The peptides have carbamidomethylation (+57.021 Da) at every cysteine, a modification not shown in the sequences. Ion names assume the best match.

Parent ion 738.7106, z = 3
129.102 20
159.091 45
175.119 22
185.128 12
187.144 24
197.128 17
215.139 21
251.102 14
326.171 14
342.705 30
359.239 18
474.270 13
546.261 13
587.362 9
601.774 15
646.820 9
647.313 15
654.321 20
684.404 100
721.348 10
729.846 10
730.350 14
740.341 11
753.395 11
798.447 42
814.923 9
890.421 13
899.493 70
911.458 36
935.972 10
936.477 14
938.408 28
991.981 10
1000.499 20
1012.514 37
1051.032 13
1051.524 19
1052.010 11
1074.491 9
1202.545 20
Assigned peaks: 175.119 -> y1; 359.239 -> y3; 474.270 -> y4; 684.404 -> y6; 342.705 -> y6^2; 798.447 -> y7; 899.493 -> y8; 814.923 -> y14^2; 935.972 -> y16^2; 1000.499 -> y17^2; 1051.032 -> y18^2; 215.139 -> b2; 1074.491 -> b9; 1202.545 -> b10; 601.774 -> b10^2; 991.981 -> y17-17^2; 197.128 -> b2-18; 326.171 -> b3-18; 187.144 -> a2; 185.128 -> internal AI; 936.477 -> y16^2 isotope; 1051.524 -> y18^2 isotope
Best match: ITENQMNKDQITNPLDAIR
Confidence: secure
Competing matches: -
Chemical formula: C92H156N28O33S; Monoisotopic mass: 2213.1110 Da; Precursor error: -0.5 ppm; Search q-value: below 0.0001

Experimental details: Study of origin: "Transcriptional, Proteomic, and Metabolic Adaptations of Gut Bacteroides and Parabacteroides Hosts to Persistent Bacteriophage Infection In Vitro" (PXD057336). Enzymatic digestion was performed using trypsin. Spectra from Orbitrap Exploris 480, fragmentation method HCD.